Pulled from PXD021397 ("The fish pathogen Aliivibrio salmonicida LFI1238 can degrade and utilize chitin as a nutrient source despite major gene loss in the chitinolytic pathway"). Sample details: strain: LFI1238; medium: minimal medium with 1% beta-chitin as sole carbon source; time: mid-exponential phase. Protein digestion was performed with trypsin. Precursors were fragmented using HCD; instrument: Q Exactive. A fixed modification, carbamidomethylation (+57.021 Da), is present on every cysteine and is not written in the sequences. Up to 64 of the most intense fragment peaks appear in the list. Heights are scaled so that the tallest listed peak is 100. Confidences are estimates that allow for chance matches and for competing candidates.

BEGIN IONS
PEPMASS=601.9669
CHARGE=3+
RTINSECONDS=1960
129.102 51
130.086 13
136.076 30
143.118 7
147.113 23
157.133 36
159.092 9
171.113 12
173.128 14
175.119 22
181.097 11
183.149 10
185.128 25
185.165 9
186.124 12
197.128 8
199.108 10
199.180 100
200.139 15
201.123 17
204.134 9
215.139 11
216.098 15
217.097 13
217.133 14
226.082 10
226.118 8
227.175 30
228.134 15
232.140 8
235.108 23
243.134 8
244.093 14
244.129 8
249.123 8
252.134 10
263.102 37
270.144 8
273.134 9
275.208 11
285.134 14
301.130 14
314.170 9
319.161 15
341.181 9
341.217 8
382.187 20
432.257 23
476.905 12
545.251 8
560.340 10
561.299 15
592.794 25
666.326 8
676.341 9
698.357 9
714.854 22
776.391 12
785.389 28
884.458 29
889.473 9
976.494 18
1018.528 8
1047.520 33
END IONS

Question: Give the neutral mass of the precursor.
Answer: M = (m/z − 1.00728) × 3 = 1802.879 Da.

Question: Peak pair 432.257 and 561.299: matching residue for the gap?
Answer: The residue matching the gap of 129.042 is glutamate (E), residue mass 129.043.

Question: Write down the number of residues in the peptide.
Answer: It has 15 residues.

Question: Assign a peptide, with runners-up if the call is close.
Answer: FDIPFHYVSHEGLSR, 0.99

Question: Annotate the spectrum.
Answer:
m/z 136.076: imm. Y
m/z 175.119: y1
m/z 235.108: a2
m/z 263.102: b2
m/z 382.187: internal PFH
m/z 432.257: y4
m/z 476.905: y12 3+
m/z 545.251: internal PFHY
m/z 561.299: y5
m/z 592.794: y10 2+
m/z 666.326: y11 2+
m/z 698.357: y6
m/z 714.854: y12 2+
m/z 785.389: y7
m/z 884.458: y8
m/z 1047.520: y9